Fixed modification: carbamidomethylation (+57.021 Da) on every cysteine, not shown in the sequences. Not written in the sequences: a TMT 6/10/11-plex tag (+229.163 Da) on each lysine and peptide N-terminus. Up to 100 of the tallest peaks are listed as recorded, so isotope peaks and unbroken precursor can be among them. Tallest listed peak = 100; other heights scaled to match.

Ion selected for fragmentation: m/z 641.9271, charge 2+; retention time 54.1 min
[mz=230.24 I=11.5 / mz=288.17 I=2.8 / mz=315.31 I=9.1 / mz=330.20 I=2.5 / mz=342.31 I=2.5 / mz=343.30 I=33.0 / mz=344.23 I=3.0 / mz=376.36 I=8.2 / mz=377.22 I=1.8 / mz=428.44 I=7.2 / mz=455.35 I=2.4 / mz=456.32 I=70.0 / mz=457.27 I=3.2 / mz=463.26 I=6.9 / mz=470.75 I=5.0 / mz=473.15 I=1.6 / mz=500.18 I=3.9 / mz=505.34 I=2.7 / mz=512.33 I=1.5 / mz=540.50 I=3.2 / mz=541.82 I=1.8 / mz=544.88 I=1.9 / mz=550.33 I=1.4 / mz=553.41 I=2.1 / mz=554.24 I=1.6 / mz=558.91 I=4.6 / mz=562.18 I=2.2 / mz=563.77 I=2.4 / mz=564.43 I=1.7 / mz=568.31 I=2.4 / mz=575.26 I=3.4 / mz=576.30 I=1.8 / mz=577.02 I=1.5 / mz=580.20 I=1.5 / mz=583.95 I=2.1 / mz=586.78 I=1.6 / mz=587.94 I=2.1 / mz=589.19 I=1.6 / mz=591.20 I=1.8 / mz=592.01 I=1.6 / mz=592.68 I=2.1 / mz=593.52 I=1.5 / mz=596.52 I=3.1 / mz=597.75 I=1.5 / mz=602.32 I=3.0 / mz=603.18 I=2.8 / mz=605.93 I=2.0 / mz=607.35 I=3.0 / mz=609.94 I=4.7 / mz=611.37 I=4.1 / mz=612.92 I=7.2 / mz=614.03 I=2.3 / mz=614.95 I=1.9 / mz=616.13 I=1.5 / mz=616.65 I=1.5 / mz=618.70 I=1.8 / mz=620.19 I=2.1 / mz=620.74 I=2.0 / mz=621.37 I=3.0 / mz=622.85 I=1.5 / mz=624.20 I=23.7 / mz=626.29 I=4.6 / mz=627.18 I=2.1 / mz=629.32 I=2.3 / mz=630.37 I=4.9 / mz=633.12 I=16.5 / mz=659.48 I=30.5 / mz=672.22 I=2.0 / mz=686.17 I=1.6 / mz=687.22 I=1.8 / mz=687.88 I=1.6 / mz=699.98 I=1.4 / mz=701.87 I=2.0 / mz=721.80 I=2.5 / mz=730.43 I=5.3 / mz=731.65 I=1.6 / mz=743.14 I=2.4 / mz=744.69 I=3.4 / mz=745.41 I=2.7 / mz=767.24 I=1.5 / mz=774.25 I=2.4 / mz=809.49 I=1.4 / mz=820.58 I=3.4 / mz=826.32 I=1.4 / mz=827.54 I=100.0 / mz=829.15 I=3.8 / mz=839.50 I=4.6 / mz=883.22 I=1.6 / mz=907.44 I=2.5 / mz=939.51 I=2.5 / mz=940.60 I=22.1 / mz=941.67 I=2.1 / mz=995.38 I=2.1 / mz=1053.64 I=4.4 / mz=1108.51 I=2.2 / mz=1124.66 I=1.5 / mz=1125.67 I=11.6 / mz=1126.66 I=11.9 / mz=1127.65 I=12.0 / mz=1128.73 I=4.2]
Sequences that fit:
1. LLPAPVSK - 0.99
Formula: C55[13C]8H109N11[15N]2O14
Precursor error: -2.3 ppm
Matched intensity: 55%
Cleavages seen: 6 of 7
From protein: Origin recognition complex subunit 2 (Orc2, Q60862)
Location: 216-223
Precursor neutral mass: 1281.840 Da
Order taken from the database: P5-V6
Assignments: y6 = 827.54, b2 = 456.32, b1 = 343.30, y4 = 659.48, y7 = 940.60, p-18^2 = 633.12, a1 = 315.31, y1 = 376.36, a2 = 428.44, y2 = 463.26, y5 = 730.43, b6 = 820.58, b2 isotope = 457.27, y4^2 = 330.20, y7 isotope = 941.67, b3 = 553.41, y1 isotope = 377.22

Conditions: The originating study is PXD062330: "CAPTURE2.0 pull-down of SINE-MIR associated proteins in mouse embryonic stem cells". Sampled organism(s): Mus musculus. Sample conditions: strain: embryonic stem cells; material: cells; extract: CAPTURE2.0 biotin pull-down (biotinylated dCas9 with MIR-targeting sgRNAs). The protease used was trypsin. Instrument used: Orbitrap Eclipse. Fragmentation used: CID. MS2 resolution: low (0.5 m/z tolerance).